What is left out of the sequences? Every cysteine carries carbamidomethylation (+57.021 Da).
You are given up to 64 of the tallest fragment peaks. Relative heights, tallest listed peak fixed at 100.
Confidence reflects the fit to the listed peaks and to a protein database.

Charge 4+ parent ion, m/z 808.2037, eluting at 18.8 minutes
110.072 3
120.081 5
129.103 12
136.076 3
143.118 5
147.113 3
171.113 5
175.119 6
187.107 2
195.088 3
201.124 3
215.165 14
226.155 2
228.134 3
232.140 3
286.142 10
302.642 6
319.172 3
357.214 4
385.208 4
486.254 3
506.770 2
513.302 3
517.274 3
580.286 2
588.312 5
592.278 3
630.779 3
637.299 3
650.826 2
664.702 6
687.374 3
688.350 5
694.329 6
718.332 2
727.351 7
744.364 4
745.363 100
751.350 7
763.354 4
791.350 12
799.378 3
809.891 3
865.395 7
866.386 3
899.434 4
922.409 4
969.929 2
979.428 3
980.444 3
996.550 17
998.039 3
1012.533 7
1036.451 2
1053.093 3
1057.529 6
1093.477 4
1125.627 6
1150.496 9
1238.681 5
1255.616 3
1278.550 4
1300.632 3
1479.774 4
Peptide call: ISEEKTPGGILLPTSVKPKPQGGEVVAVGEGR - very likely, 90%
Formula: C142H241N39O46 | Error: +4.3 ppm | Bonds covered: 10 of 31 | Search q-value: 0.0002 | From protein: 20 kDa chaperonin, chloroplastic (LOC100829435, I1IQF4) | Protein positions: 72-103 | Taxon: Brachypodium distachyon | Residues the ladder does not order: I1-S2, E3-T6, P7-I10, P13-V25, V28-E30
Marked peaks:
110.072 3 n/a
120.081 5 n/a
129.103 12 n/a
136.076 3 n/a
143.118 5 n/a
147.113 3 n/a
171.113 5 n/a
175.119 6 y1
187.107 2 n/a
195.088 3 n/a
201.124 3 b2
215.165 14 n/a
226.155 2 n/a
228.134 3 int(GGI)
232.140 3 y2
286.142 10 y6-NH3^2
302.642 6 n/a
319.172 3 n/a
357.214 4 n/a
385.208 4 int(PTSV)
486.254 3 n/a
506.770 2 b10^2
513.302 3 int(PTSVK)
517.274 3 y5
580.286 2 n/a
588.312 5 y6
592.278 3 n/a
630.779 3 n/a
637.299 3 n/a
650.826 2 n/a
664.702 6 y20^3
687.374 3 y7
688.350 5 b6
694.329 6 n/a
718.332 2 n/a
727.351 7 n/a
744.364 4 n/a
745.363 100 n/a
751.350 7 n/a
763.354 4 n/a
791.350 12 n/a
799.378 3 n/a
809.891 3 n/a
865.395 7 n/a
866.386 3 n/a
899.434 4 n/a
922.409 4 n/a
969.929 2 n/a
979.428 3 n/a
980.444 3 n/a
996.550 17 y20^2
998.039 3 n/a
1012.533 7 b10
1036.451 2 n/a
1053.093 3 y21^2
1057.529 6 n/a
1093.477 4 n/a
1125.627 6 b11
1150.496 9 n/a
1238.681 5 n/a
1255.616 3 n/a
1278.550 4 n/a
1300.632 3 n/a
1479.774 4 n/a

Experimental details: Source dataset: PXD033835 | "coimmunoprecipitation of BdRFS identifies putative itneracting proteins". Taxon: Brachypodium distachyon. Recorded for this sample: material: leaf; health: healthy; extract: co-immunoprecipitation eluate, in-gel trypsin digest. The sample was digested using trypsin. The spectra come from Q Exactive HF, and fragmentation was by HCD.